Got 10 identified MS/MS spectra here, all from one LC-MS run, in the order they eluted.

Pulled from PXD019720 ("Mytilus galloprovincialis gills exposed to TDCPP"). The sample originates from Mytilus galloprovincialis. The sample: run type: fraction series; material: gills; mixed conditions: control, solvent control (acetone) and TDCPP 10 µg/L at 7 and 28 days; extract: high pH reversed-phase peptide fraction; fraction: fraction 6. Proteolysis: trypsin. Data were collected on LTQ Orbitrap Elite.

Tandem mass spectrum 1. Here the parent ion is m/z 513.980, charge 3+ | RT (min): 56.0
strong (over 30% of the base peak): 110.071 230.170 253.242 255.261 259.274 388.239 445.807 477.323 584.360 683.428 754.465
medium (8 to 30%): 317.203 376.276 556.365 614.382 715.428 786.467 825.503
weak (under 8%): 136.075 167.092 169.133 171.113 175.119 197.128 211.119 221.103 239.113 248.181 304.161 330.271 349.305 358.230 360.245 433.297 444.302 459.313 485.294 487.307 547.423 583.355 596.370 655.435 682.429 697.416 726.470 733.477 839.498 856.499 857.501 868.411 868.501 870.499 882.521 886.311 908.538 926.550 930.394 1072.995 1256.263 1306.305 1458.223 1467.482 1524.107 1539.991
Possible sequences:
1) (tmt)-SAPVVAATHTK(tmt) 0.99
Protein match: WW domain-binding protein 11 (MGAL_10B090361, A0A8B6D2R5)
Measured neutral mass: 1538.918 Da
Residues the ladder does not order: none
Labelled peaks: b4+ = 584.360, y2+ = 477.323, b5+ = 683.428, b2+ = 388.239, immonium H = 110.071, b6+ = 754.465, tag ion = 230.170, y3+ = 614.382, y1+ = 376.276, a4+ = 556.365, b7+ = 825.503, y4+ = 715.428, y5+ = 786.467, b1+ = 317.203, int(TH) = 239.113, b8+ = 926.550, y6+ = 857.501, b3+ = 485.294, a5+ = 655.435, y2-H2O+ = 459.313, b8-H2O+ = 908.538, y3-H2O+ = 596.370, a2+ = 360.245, y4-H2O+ = 697.416, y6-H2O+ = 839.498, int(PV-CO) = 169.133, int(PV) = 197.128, int(TH-H2O) = 221.103, a6+ = 726.470, int(TH-CO) = 211.119, int(VA) = 171.113

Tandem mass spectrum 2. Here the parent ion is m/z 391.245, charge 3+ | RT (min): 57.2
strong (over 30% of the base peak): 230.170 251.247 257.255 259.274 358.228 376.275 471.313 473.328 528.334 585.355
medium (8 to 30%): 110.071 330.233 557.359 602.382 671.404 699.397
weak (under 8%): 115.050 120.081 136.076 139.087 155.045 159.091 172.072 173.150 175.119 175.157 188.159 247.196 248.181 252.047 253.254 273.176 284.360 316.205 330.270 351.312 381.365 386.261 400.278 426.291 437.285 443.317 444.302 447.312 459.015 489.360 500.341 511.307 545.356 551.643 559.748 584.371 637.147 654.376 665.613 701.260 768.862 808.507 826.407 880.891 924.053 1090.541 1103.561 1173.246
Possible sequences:
1) (tmt)-QLGGNPK(tmt) 0.99
Protein match: Dyp-type peroxidase C-terminal domain-containing protein (MGAL_10B038734, A0A8B6GYJ9)
Measured neutral mass: 1170.713 Da
Residues the ladder does not order: none
Labelled peaks: y2+ = 473.328, b1+ = 358.228, y1+ = 376.275, tag ion = 230.170, b4+ = 585.355, b3+ = 528.334, b2+ = 471.313, a1+ = 330.233, b5+ = 699.397, a4+ = 557.359, a5+ = 671.404, a2+ = 443.317, a3+ = 500.341, int(GN) = 172.072, int(GG) = 115.050, b3-NH3+ = 511.307

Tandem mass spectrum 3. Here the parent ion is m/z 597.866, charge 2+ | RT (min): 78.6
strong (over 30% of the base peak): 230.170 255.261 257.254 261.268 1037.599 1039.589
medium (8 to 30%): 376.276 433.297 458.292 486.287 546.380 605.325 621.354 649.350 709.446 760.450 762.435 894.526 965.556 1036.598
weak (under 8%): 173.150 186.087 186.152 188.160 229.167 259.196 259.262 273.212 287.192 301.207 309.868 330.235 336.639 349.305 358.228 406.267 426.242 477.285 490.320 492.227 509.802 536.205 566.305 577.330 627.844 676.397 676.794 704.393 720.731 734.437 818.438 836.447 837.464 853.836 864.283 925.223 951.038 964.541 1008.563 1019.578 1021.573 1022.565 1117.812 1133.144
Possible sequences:
1) (tmt)-AGQYIGK(tmt) 0.99
Protein match: Na(+)/H(+) exchange regulatory cofactor NHE-RF1 (MGAL_10B090183, A0A8B6EU84)
Measured neutral mass: 1193.717 Da
Residues the ladder does not order: none
Labelled peaks: tag ion = 230.170, b4+ = 649.350, b3+ = 486.287, y2+ = 433.297, y3+ = 546.380, a4+ = 621.354, y4+ = 709.446, y1+ = 376.276, y6+ = 894.526, b5+ = 762.435, a3+ = 458.292, a1+ = 273.212, b2+ = 358.228, b1+ = 301.207, a5+ = 734.437, a2+ = 330.235

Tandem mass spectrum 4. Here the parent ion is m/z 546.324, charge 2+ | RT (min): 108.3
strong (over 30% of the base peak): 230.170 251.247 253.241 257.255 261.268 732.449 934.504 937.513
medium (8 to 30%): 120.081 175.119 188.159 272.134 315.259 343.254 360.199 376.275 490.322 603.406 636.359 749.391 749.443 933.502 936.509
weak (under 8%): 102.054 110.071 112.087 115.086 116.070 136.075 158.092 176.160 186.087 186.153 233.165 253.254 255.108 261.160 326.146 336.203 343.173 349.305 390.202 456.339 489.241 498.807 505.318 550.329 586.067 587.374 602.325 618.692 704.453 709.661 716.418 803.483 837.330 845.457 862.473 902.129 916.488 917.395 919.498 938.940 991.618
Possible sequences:
1) (tmt)-LFIEANR 0.99
Protein match: Metalloendopeptidase (MGAL_10B067281, A0A8B6BG18)
Measured neutral mass: 1090.633 Da
Residues the ladder does not order: none
Labelled peaks: tag ion = 230.170, b4+ = 732.449, b1+ = 343.254, b2+ = 490.322, b3+ = 603.406, y6+ = 749.391, y1+ = 175.119, y3+ = 360.199, a1+ = 315.259, immonium F = 120.081, y2-NH3+ = 272.134, b5+ = 803.483, int(FIE) = 390.202, a4+ = 704.453, y4+ = 489.241, immonium E = 102.054, y1-NH3+ = 158.092, y5+ = 602.325, immonium R-NH3 = 112.087, y3-NH3+ = 343.173

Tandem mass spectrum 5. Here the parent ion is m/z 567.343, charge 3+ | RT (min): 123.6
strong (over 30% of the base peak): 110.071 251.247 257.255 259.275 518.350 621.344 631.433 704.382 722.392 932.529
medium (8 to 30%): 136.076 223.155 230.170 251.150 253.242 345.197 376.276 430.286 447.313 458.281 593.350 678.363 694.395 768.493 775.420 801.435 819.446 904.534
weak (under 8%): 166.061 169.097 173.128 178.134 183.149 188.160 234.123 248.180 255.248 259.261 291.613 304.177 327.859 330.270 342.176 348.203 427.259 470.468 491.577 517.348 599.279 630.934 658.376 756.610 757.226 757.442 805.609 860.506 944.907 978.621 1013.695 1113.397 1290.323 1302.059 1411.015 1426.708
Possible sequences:
1) (tmt)-DLYTPLHIAAK(tmt) 0.99
Protein match: Ankyrin (MGAL_10B052103, A0A8B6H9A3)
Measured neutral mass: 1699.007 Da
Residues the ladder does not order: none
Labelled peaks: immonium H = 110.071, b4+ = 722.392, y3+ = 518.350, b6+ = 932.529, b3+ = 621.344, y4+ = 631.433, b4-H2O+ = 704.382, b2+ = 458.281, y2+ = 447.313, a6+ = 904.534, tag ion = 230.170, y1+ = 376.276, int(LH-CO) = 223.155, b1+ = 345.197, y5+ = 768.493, a4+ = 694.395, a3+ = 593.350, b5-H2O+ = 801.435, int(LH) = 251.150, b5+ = 819.446, immonium Y = 136.076, a2+ = 430.286, y7+ = 978.621, int(PLH) = 348.203

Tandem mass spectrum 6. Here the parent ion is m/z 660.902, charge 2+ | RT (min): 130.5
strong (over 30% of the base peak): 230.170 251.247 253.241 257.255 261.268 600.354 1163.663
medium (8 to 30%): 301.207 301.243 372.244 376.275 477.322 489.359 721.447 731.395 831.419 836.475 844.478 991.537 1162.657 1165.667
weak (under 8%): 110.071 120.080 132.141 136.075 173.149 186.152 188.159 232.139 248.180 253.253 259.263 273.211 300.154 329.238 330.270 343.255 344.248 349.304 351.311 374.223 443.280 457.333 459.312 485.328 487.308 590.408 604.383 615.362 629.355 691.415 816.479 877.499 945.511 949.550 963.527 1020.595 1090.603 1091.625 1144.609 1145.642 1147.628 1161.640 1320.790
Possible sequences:
1) (tmt)-AAIDMLTK(tmt) 0.98
Measured neutral mass: 1319.789 Da
Residues the ladder does not order: none
Labelled peaks: tag ion = 230.170, b4+ = 600.354, y1+ = 376.275, b5+ = 731.395, b2+ = 372.244, b1+ = 301.207, y4+ = 721.447, y5+ = 836.475, y2+ = 477.322, b6+ = 844.478, prec+ = 1320.790, a1+ = 273.211, y7+ = 1020.595, y3+ = 590.408, b3+ = 485.328, y6+ = 949.550, a6+ = 816.479, a2+ = 344.248, a3+ = 457.333, int(AID) = 300.154, y2-H2O+ = 459.312

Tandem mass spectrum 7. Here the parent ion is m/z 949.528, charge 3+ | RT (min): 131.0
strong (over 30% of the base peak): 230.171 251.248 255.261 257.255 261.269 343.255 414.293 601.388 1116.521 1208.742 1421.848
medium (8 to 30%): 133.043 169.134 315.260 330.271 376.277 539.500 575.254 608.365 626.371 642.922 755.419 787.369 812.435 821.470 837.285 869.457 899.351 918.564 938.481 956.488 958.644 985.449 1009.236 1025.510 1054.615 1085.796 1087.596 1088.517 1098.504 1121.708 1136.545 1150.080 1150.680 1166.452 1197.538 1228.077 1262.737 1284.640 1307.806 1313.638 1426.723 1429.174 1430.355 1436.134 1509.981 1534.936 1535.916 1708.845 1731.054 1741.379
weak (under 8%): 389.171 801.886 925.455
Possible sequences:
1) (tmt)-LAPDEGGSC(cam)PVLNVSYK(tmt)PQK(tmt) 0.99
Measured neutral mass: 2845.562 Da
Residues the ladder does not order: P3-D4, P10-V11, P18-Q19
Labelled peaks: y3+ = 601.388, b9+ = 1116.521, y6+ = 1208.742, tag ion = 230.171, b2+ = 414.293, y8+ = 1421.848, b1+ = 343.255, y7+ = 1307.806, a1+ = 315.260, b4+ = 626.371, a9+ = 1088.517, b8+ = 956.488, y4+ = 958.644, b8-H2O+ = 938.481, y1+ = 376.277, b7+ = 869.457, y9+ = 1534.936, y11+ = 1731.054, b5+ = 755.419, b15-NH3+ = 1708.845, immonium C(cam) = 133.043, b4-H2O+ = 608.365, b6+ = 812.435, b9-H2O+ = 1098.504, y5+ = 1121.708

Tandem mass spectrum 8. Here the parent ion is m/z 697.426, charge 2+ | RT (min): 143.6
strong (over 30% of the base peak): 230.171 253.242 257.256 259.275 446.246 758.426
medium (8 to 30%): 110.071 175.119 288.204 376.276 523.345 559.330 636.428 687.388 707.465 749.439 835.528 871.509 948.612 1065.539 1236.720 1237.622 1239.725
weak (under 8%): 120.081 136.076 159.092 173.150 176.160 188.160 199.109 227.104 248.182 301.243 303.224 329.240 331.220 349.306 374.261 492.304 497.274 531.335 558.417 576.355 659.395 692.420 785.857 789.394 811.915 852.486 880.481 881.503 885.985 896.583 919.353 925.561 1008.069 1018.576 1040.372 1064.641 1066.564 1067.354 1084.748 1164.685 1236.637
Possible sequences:
1) (tmt)-TDIQAIFK(tmt) 0.99
Protein match: ADP-ribosylation factor GTPase-activating protein 2/3 (MGAL_10B027354, A0A8B6GV74)
Measured neutral mass: 1392.837 Da
Residues the ladder does not order: none
Labelled peaks: tag ion = 230.171, b5+ = 758.426, b2+ = 446.246, b4+ = 687.388, y2+ = 523.345, b6+ = 871.509, b3+ = 559.330, y4+ = 707.465, y1+ = 376.276, y3+ = 636.428, y5+ = 835.528, y6+ = 948.612, b7+ = 1018.576, immonium F = 120.081, a3+ = 531.335, b1+ = 331.220, a4+ = 659.395, a1+ = 303.224

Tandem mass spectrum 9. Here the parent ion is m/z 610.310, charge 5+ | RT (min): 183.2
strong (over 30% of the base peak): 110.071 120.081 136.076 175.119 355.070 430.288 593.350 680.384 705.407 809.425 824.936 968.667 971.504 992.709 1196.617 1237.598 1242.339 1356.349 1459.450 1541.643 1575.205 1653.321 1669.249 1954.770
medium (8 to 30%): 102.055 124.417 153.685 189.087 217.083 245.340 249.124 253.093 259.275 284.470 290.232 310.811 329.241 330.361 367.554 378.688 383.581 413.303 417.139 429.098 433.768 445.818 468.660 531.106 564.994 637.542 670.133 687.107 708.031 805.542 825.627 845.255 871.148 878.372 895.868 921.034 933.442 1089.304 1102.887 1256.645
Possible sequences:
1) (tmt)-VTYSEFTQLIHDFHEEHALQAFR 0.90
Protein match: dolichyl-diphosphooligosaccharide--protein glycotransferase (MGAL_10B040928, A0A8B6GD52)
Measured neutral mass: 3046.514 Da
Residues the ladder does not order: F6-F13, H14-E15, E16-H17, A18-F22
Labelled peaks: immonium F = 120.081, immonium H = 110.071, immonium Y = 136.076, y10+ = 1237.598, b2+ = 430.288, b5+ = 809.425, b4+ = 680.384, y6+ = 705.407, y1+ = 175.119, b3+ = 593.350, y8+ = 971.504, immonium E = 102.055, b1+ = 329.241

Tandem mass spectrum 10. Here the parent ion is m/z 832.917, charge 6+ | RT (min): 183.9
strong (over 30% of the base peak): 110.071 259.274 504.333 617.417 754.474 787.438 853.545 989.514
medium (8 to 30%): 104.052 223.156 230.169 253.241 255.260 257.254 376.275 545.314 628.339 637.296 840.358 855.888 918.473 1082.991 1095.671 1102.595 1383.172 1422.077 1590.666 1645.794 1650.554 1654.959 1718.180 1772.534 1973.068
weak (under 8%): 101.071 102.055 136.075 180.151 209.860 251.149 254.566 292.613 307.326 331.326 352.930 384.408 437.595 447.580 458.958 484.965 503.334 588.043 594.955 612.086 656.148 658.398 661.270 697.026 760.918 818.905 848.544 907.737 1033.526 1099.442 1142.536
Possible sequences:
1) (tmt)-DSILEMALHVNDHDEMIIHADAEHLELGC(cam)ASNSEIVHLQK(tmt) 0.90
Measured neutral mass: 4991.458 Da
Residues the ladder does not order: D1-I3, H9-S33, E34-I35
Labelled peaks: immonium H = 110.071, y4+ = 754.474, y3+ = 617.417, b7+ = 989.514, y5+ = 853.545, y2+ = 504.333, b5+ = 787.438, b8+ = 1102.595, y1+ = 376.275, tag ion = 230.169, b6+ = 918.473, y7+ = 1095.671, b3+ = 545.314, immonium M = 104.052, int(LH-CO) = 223.156, b4+ = 658.398, immonium E = 102.055, int(LH) = 251.149, immonium Q = 101.071